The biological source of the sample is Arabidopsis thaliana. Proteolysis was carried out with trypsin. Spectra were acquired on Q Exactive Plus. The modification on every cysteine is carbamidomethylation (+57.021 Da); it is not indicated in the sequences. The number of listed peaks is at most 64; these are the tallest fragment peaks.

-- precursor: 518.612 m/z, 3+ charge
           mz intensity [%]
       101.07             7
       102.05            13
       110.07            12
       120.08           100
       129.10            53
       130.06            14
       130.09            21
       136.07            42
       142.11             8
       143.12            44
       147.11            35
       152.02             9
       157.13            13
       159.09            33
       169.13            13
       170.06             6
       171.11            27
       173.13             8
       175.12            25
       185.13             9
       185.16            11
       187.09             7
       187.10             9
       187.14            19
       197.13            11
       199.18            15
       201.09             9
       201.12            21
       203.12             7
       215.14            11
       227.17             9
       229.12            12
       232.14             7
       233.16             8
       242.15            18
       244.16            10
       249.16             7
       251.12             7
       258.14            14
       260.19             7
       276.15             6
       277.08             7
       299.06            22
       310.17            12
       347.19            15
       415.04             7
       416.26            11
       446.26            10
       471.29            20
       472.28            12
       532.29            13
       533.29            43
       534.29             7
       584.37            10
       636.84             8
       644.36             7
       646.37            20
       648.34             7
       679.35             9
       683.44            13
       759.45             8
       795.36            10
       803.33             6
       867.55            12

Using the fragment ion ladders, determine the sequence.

With a charge of 3+, the precursor at m/z 518.612 amounts to 1552.814 Da as a neutral molecule.

From a start of water plus a proton (19.018), the y ions read from the C-terminal end:
y1 147.11: +128.09 = K
y2 276.15: +129.04 = E
y3 347.19: +71.04 = A
y4 446.26: +99.07 = V
y5 533.29: +87.03 = S
y6 646.37: +113.08 = L/I
y7 759.45: +113.08 = L/I
Beyond the last y ion, up to the whole peptide (MH+): 794.37 = an unread stretch

b series read N-terminus first; origin at a proton (1.007):
b 648.34: +647.33 = an unread stretch
b 795.36: +147.02 = M(+15.99)

Partial sequence: (647.33 Da)M[+15.9949]LLSVAEK. Mass does not tell L from I, so L stands for either.

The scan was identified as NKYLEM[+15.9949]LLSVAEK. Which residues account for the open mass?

Gap 647.33 -> NKYLE (647.328)
The whole peptide comes to 1552.817 Da, against 1552.814 measured.

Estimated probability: 0.99
Peak assignments:
102.05  imm. E
129.10  y1-H2O
130.06  y2-NH3^2
130.09  y1-NH3
136.07  imm. Y
147.11  y1
258.14  y2-H2O
276.15  y2
347.19  y3
446.26  y4
533.29  y5
534.29  int KYLE
646.37  y6
648.34  b5
759.45  y7
795.36  b6